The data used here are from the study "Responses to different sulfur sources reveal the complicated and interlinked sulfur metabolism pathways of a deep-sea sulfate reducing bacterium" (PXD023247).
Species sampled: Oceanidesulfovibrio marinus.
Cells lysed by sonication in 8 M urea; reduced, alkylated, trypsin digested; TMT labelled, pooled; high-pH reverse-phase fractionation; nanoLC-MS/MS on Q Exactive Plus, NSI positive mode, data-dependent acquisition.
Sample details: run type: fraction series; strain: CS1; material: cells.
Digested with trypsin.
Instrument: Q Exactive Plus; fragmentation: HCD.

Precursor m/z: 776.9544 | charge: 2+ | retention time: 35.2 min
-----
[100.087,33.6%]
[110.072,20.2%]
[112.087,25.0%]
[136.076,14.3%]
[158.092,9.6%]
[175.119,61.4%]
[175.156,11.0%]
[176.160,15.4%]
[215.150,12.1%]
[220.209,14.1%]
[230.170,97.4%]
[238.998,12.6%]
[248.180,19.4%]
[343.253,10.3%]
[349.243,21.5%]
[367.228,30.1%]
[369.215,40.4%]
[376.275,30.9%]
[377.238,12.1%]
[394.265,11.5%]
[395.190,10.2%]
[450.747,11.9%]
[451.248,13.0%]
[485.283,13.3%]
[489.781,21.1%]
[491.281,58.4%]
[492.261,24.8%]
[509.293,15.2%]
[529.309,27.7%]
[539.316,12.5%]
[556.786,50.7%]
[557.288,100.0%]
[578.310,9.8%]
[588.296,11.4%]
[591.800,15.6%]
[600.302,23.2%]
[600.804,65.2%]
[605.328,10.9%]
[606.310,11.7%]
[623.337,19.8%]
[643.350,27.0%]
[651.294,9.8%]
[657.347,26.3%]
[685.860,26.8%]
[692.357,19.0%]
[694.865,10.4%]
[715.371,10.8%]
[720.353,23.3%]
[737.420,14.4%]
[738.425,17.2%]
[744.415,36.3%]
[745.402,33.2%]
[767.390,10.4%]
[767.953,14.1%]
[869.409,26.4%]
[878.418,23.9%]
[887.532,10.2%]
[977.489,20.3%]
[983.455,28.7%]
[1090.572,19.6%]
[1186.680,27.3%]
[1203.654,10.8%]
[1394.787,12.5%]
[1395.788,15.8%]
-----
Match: (tmt)-HGLEALQVITSR
Match probability: 90%
Modifications: a TMT 6/10/11-plex tag on the N-terminus; Elemental formula: C65[13C]4H118N19[15N]O20; Precursor mass error: +0.4 ppm; Intensity explained: 23%; Cleavages seen: 6 of 11; Organism: Oceanidesulfovibrio marinus; Neutral mass: 1551.894 Da; Residues whose order the peaks leave open: G2-E4, L6-Q7, I9-S11
Identified fragments: 230.17 -> whole tag | 175.12 -> y1 | 367.23 -> b1 | 1186.68 -> y11 | 112.09 -> imm(R-NH3) | 489.78 -> b7++ | 110.07 -> imm(H) | 737.42 -> b5 | 767.95 -> precursor-H2O++ | 539.32 -> b8++ | 887.53 -> y8 | 158.09 -> y1-NH3